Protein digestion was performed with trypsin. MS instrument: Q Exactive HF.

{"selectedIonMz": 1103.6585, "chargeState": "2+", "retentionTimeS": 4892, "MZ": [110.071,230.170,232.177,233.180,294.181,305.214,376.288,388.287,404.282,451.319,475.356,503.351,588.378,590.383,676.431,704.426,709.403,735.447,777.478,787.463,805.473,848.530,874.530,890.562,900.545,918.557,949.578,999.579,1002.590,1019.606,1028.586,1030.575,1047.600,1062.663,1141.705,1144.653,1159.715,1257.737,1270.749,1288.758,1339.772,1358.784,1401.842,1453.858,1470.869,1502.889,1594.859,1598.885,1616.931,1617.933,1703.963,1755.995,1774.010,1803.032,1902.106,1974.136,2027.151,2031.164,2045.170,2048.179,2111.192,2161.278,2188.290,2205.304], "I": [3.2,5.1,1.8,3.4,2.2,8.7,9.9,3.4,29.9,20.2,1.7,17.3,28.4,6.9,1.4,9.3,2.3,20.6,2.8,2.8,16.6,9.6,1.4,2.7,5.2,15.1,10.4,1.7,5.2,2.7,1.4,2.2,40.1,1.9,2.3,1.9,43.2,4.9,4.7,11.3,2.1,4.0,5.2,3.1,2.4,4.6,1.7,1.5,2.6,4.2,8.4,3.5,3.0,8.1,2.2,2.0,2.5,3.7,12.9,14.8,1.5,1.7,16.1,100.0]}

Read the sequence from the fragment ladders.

Converting the precursor at m/z 1103.6585 (2+) to neutral mass gives 2205.302 Da.

Starting from water plus a proton (19.018), the y series reads from the C-terminus:
y1 451.319: +432.301 = K(+304.21)
y2 588.378: +137.059 = H
y3 735.447: +147.069 = F
y4 848.530: +113.083 = L/I
y5 949.578: +101.048 = T
y6 1062.663: +113.085 = L/I
y7 1159.715: +97.052 = P
y8 1288.758: +129.043 = E
y9 1401.842: +113.084 = L/I
y10 1502.889: +101.047 = T
y11 1616.931: +114.042 = N
y12 1703.963: +87.032 = S
y13 1803.032: +99.069 = V
MH+ - last y ion: 403.28 = V with the terminal +304.21

b ions, from the N-terminus, starting at a proton (1.007):
b1 404.282: +403.275 = V with the terminal +304.21
b2 503.351: +99.069 = V
b3 590.383: +87.032 = S
b4 704.426: +114.043 = N
b5 805.473: +101.047 = T
b6 918.557: +113.084 = L/I
b7 1047.600: +129.043 = E
b8 1144.653: +97.053 = P
b9 1257.737: +113.084 = L/I
b10 1358.784: +101.047 = T
b? 1755.995: +397.211 = a gap that this step does not resolve
From: last b ion; to: whole peptide (MH+ - H2O); difference: 432.30 = K(+304.21)

Peptide: [+304.2071]-VVSNTIEPLTLFHK[+304.2071] | calculated mass: 2205.302 Da. Caveat: nothing in these steps tells L from I.

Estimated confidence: secure, 99%
Identified fragments:
* 110.07 = immonium H
* 305.21 = cleaved tag
* 376.29 = a_1
* 404.28 = b_1
* 451.32 = y_1
* 475.36 = a_2
* 503.35 = b_2
* 588.38 = y_2
* 590.38 = b_3
* 676.43 = a_4
* 704.43 = b_4
* 709.40 = internal-PLTLFH
* 735.45 = y_3
* 777.48 = a_5
* 787.46 = b_5-H2O
* 805.47 = b_5
* 848.53 = y_4
* 890.56 = a_6
* 900.55 = b_6-H2O
* 918.56 = b_6
* 949.58 = y_5
* 1019.61 = a_7
* 1030.58 = b_7-NH3
* 1047.60 = b_7
* 1062.66 = y_6
* 1141.71 = y_7-H2O
* 1144.65 = b_8
* 1159.72 = y_7
* 1257.74 = b_9
* 1270.75 = y_8-H2O
* 1288.76 = y_8
* 1358.78 = b_10
* 1401.84 = y_9
* 1453.86 = b_11-H2O
* 1502.89 = y_10
* 1616.93 = y_11
* 1617.93 = y_11 13C
* 1703.96 = y_12
* 1756.00 = b_13
* 1803.03 = y_13